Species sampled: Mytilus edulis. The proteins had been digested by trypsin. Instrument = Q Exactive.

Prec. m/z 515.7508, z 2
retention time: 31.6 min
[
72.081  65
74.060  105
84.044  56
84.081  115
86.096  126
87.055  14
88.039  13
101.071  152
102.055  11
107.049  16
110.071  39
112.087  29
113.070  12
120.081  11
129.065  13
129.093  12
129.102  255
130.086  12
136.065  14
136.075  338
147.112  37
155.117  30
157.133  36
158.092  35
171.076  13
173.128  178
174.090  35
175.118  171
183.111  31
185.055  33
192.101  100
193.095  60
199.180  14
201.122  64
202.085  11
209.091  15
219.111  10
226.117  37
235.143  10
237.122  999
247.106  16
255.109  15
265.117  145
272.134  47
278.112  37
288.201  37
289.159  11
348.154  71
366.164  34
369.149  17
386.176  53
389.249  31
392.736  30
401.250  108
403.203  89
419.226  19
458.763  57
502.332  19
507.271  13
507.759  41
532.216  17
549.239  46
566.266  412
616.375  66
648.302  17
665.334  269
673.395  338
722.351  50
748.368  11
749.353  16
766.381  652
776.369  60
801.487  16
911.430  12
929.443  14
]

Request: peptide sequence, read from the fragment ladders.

The precursor m/z of 515.7508 at charge 2+ translates to a neutral mass of 1029.487 Da.

y ladder, starting at 19.018 for water plus a proton, read from the C-terminus:
y1 175.118: +156.100 = R
y2 289.159: +114.041 = N
y3 403.203: +114.044 = N
y4 566.266: +163.063 = Y
y5 665.334: +99.068 = V
y6 766.381: +101.047 = T
y7 929.443: +163.062 = Y
The gap from the last y ion to the whole peptide (MH+) is 101.05, which corresponds to T

b ladder, read from the N-terminal end, beginning with a proton (1.007):
b2 265.117: +264.110 = a mass that would fit T + Y
b3 366.164: +101.047 = T

matched_peptide = TYTVYNNR; calculated_mass = 1029.488 Da.

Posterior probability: 99%
Explained peaks: immonium V = 72.081 | a1 = 74.060 | immonium N = 87.055 | immonium R-NH3 = 112.087 | immonium Y = 136.075 | y1-NH3 = 158.092 | int(TV-CO) = 173.128 | y1 = 175.118 | int(TV-H2O) = 183.111 | int(TV) = 201.122 | a2 = 237.122 | b2-H2O = 247.106 | b2 = 265.117 | y2-NH3 = 272.134 | int(YN) = 278.112 | y2 = 289.159 | b3-H2O = 348.154 | b3 = 366.164 | y3-NH3 = 386.176 | y3 = 403.203 | y4-NH3 = 549.239 | y4 = 566.266 | y5-NH3 = 648.302 | y5 = 665.334 | y6-H2O = 748.368 | y6-NH3 = 749.353 | y6 = 766.381 | y7-H2O = 911.430 | y7 = 929.443